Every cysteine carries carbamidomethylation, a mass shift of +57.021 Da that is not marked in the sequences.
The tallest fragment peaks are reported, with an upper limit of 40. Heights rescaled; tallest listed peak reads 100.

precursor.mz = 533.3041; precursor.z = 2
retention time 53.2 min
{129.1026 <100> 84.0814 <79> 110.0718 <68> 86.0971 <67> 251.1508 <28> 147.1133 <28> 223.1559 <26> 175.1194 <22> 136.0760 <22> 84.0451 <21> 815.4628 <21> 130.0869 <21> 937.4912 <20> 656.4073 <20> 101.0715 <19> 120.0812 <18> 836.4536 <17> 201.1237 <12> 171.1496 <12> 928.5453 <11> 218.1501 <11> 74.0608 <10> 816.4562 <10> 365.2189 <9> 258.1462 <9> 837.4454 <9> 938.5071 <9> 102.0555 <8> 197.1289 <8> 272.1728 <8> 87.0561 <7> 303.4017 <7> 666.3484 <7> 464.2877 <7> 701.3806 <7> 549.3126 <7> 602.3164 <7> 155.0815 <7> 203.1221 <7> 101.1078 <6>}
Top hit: KTGISDVFAK, 99%
Molecular formula: C48H80N12O15 | Mass error: +6.6 ppm | Explained intensity: 53% | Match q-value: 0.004 | Taxon: Homo sapiens | Neutral mass: 1064.594 Da | Termini: one end was not made by the enzyme
Peak labels: 74.06 (imm T) | 84.08 (imm K-NH3) | 86.10 (imm L/I) | 101.11 (a(1)) | 120.08 (imm F) | 129.10 (y(1)-H2O) | 130.09 (y(1)-NH3) | 147.11 (y(1)) | 201.12 (y(2)-NH3) | 218.15 (y(2)) | 258.15 (int GIS) | 365.22 (y(3)) | 464.29 (y(4)) | 602.32 (b(6)) | 666.35 (y(6)) | 701.38 (b(7)) | 836.45 (y(8))

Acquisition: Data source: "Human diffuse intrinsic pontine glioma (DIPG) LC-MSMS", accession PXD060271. The biological source of the sample is Homo sapiens. Recorded for this sample: material: cells; extract: anti-Flag immunoprecipitation. Digestion protease: trypsin. Instrument = Q Exactive HF; fragmentation = HCD.